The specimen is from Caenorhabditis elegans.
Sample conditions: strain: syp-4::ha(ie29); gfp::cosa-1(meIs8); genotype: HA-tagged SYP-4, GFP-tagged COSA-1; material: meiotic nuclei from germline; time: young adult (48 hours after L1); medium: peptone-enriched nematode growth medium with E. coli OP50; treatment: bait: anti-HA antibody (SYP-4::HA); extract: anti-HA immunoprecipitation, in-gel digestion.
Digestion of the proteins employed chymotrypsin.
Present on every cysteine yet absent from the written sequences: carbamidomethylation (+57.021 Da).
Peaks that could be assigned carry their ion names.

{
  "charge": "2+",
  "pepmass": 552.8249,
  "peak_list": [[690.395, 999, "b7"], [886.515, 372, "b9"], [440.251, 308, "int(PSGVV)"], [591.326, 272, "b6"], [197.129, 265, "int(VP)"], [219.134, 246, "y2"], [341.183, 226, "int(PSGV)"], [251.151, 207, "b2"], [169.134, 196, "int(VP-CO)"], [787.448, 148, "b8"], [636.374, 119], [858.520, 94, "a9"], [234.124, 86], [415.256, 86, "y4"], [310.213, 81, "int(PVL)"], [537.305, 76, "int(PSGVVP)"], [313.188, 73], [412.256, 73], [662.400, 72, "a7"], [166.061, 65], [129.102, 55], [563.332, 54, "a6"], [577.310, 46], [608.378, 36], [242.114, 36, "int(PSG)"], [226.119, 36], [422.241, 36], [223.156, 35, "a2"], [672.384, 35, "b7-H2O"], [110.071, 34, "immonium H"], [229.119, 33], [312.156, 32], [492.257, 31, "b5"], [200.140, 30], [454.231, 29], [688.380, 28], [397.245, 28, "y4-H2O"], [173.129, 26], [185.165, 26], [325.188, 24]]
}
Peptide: IHPSGVVPVLS (prob. 99%)
Chemical formula: C51H85N13O14 | Monoisotopic mass: 1103.6339 Da | Peptide ends: one end was not made by the enzyme